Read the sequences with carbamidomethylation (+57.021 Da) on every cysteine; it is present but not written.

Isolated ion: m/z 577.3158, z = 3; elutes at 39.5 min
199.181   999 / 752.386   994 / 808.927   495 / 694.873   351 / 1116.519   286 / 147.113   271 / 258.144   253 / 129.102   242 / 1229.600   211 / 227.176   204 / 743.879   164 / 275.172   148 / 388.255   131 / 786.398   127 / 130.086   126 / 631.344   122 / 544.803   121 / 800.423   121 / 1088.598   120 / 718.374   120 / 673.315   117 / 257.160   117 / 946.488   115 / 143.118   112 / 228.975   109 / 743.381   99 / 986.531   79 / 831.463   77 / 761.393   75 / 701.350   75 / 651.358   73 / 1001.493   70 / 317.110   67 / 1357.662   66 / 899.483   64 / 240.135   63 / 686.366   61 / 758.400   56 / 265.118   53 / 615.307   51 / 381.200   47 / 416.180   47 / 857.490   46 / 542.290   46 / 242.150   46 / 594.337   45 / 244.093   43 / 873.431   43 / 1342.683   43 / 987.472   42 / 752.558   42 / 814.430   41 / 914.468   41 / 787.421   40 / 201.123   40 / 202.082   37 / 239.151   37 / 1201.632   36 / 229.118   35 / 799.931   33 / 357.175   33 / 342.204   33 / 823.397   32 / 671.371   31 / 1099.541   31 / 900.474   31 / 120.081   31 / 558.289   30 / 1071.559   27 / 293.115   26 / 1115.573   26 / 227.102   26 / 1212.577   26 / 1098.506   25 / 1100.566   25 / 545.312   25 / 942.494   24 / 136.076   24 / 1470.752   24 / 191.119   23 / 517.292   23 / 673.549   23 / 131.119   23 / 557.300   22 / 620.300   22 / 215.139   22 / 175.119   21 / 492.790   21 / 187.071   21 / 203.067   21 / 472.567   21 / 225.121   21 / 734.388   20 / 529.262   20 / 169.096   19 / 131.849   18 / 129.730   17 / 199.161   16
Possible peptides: {"LLDSNVK(me)DLSGGELQK": 0.85, "LLDSNVKD(me)LSGGELQK": 0.05}
Precursor error: -0.1 ppm
Bonds covered: 14 of 15
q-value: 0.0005
Observed mass: 1728.926 Da
Residues whose order the peaks leave open: none
Marked peaks under the best match:
* 129.10 = y1-H2O+
* 130.09 = y1-NH3+
* 147.11 = y1+
* 187.07 = GE internal
* 199.18 = a2+
* 201.12 = LS internal
* 202.08 = SN internal
* 203.07 = DS internal
* 227.18 = b2+
* 229.12 = LD internal
* 242.15 = LQ internal
* 244.09 = GGE internal
* 257.16 = y2-H2O+
* 258.14 = y2-NH3+
* 275.17 = y2+
* 317.11 = DSN internal
* 342.20 = b3+
* 357.18 = GGEL internal
* 388.26 = y3+
* 416.18 = DSNV internal
* 517.29 = y4+
* 544.80 = y10++
* 557.30 = y5-NH3+
* 594.34 = y11++
* 631.34 = y6+
* 651.36 = y12++
* 686.37 = y13-NH3++
* 694.87 = y13++
* 701.35 = y7-NH3+
* 718.37 = y7+
* 743.38 = y14-H2O++
* 743.88 = y14-NH3++
* 752.39 = y14++
* 799.93 = y15-H2O++
* 800.42 = y15-NH3++
* 808.93 = y15++
* 814.43 = y8-NH3+
* 831.46 = y8+
* 899.48 = b8+
* 946.49 = y9+
* 1071.56 = y10-NH3+
* 1088.60 = y10+
* 1342.68 = b13+

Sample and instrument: Conditions of this sample: organism: Metallosphaera javensis; material: whole cells; treatment: none (host monoculture). Digestion protease: trypsin. Which instrument and fragmentation? Orbitrap Exploris 480 and HCD.